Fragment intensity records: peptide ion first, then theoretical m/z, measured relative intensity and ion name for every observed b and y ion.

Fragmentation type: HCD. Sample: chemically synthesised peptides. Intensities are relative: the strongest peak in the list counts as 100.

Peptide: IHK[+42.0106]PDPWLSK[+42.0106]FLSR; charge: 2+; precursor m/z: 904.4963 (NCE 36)
175.12 5 y1+
251.15 87 b2+
262.15 2 y2+
375.24 2 y3+
421.26 65 b3+
518.31 2 b4+
522.30 4 y4+
588.33 2 y9++
692.41 3 y5+
779.44 10 y6+
892.53 6 y7+
1078.60 3 y8+
1175.66 100 y9+
1290.68 4 y10+
1387.74 29 y11+
1557.84 4 y12+

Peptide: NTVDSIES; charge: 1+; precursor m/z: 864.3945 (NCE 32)
216.10 100 b2+
315.17 36 b3+
430.19 31 b4+
517.23 28 b5+

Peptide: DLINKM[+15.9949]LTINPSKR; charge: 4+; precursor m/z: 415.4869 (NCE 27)
175.12 13 y1+
229.12 42 b2+
244.15 36 y4++
301.17 20 y5++
303.21 4 y2+
357.72 11 y6++
359.20 7 y9+++
390.25 11 y3+
401.90 9 y10+++
408.24 20 y7++
439.92 58 y11+++
464.78 13 y8++
473.26 4 b8++
477.61 82 y12+++
487.30 100 y4+
529.80 2 b9++
538.30 18 y9++
601.34 64 y5+
602.35 42 y10++
659.37 29 y11++
714.43 16 y6+
731.38 2 b6+
815.47 7 y7+
928.56 7 y8+

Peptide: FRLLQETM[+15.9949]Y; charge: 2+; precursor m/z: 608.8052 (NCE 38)
182.08 39 y1+
265.68 2 b4++
304.18 43 b2+
329.12 43 y2+
329.71 11 b5++
394.23 4 b6++
417.26 24 b3+
430.16 9 y3+
444.75 5 b7++
530.34 80 b4+
658.40 100 b5+
787.45 100 b6+
888.49 43 b7+
1035.53 7 b8+

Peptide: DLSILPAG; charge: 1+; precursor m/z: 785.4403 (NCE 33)
147.08 1 y2+
229.12 21 b2+
244.13 100 y3+
316.15 55 b3+
357.21 27 y4+
429.23 37 b4+
542.32 7 b5+

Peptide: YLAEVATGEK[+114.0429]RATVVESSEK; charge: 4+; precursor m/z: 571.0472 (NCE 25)
147.11 2 y1+
277.15 23 b2+
339.67 1 y6++
348.19 3 b3+
450.22 2 y4+
477.23 1 b4+
511.93 3 y13+++
535.29 1 b14+++
545.62 8 y14+++
553.30 1 y10++
569.30 6 y15+++
576.30 3 b5+
579.26 4 y5+
602.32 17 y16+++
645.33 6 y17+++
647.34 2 b6+
669.01 95 y18+++
669.34 100 b18+++
674.36 5 y11++
678.33 5 y6+
706.71 19 y19+++
738.89 4 y12++
767.40 26 y13++
777.40 2 y7+
817.92 31 y14++
853.44 39 y15++
878.45 2 y8+
902.97 22 y16++
967.49 3 y17++
1003.01 1 y18++
1003.51 1 b18++

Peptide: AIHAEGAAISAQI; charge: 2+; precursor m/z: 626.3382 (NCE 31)
132.10 6 y1+
185.13 4 b2+
260.16 20 y2+
322.19 8 b3+
331.20 5 y3+
361.19 7 b8++
393.22 8 b4+
417.73 5 b9++
461.24 17 b10++
522.27 10 b5+
579.29 6 b6+
650.33 28 b7+
721.36 100 b8+
834.45 43 b9+
921.48 17 b10+
992.52 6 b11+
1120.57 4 b12+

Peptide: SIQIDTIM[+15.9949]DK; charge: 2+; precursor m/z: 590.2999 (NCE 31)
147.11 4 y1+
201.12 73 b2+
262.14 14 y2+
312.16 9 y5++
329.18 69 b3+
369.67 4 y6++
409.18 53 y3+
442.27 4 b4+
490.24 11 y8++
522.26 30 y4+
623.31 43 y5+
738.33 100 y6+
851.42 86 y7+
979.48 64 y8+

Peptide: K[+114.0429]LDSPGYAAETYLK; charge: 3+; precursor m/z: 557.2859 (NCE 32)
147.11 22 y1+
260.20 25 y2+
279.65 2 b4++
328.17 2 b5++
356.23 11 b2+
356.68 3 b6++
398.22 1 y7++
423.26 19 y3+
438.22 5 b7++
471.26 11 b3+
473.74 5 b8++
509.25 3 b9++
524.31 38 y4+
556.78 3 y10++
558.29 45 b4+
653.35 43 y5+
655.34 9 b5+
712.36 100 b6+
714.36 13 y13++
724.39 84 y6+
762.37 1 b13++
795.42 61 y7+
875.43 25 b7+
946.46 8 b8+
958.49 6 y8+
1015.51 7 y9+
1017.50 4 b9+

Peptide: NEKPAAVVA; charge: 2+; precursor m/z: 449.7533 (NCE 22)
189.12 26 y2+
244.09 2 b2+
355.70 17 b7++
405.23 11 b8++
611.31 13 b6+
655.41 3 y7+
710.38 100 b7+
809.45 4 b8+

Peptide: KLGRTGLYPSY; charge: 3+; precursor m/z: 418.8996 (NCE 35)
182.08 100 y1+
242.19 2 b2+
269.11 17 y2+
307.19 2 b6++
363.73 25 b7++
366.17 4 y3+
445.27 57 b8++
455.31 2 b4+
493.79 11 b9++
537.31 5 b10++
613.38 2 b6+
726.46 16 b7+
889.53 19 b8+

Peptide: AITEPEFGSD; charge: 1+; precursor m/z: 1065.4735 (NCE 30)
185.13 8 b2+
221.08 5 y2+
286.18 8 b3+
415.22 4 b4+
425.17 23 y4+
641.31 4 b6+
651.26 100 y6+
788.38 4 b7+

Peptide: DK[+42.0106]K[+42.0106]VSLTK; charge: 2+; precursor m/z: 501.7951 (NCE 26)
147.11 35 y1+
248.16 23 y2+
286.14 44 b2+
361.24 10 y3+
444.28 25 y7++
448.28 54 y4+
456.25 49 b3+
547.34 59 y5+
555.31 15 b4+
642.35 3 b5+
717.45 100 y6+
856.48 8 b7+

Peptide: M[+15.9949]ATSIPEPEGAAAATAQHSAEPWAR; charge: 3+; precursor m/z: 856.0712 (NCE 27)
219.08 16 b2+
320.13 11 b3+
407.16 5 b4+
520.24 6 b5+
529.29 5 y4+
729.37 1 y6+
797.89 2 y16++
816.40 2 y7+
910.94 24 y18++
953.46 2 y8+
975.46 2 y19++
1023.99 100 y20++
1080.53 4 y21++
1081.52 4 y9+
1124.04 5 y22++
1152.55 1 y10+
1174.57 3 y23++
1253.60 2 y11+
1324.64 2 y12+
1395.68 1 y13+
1466.71 1 y14+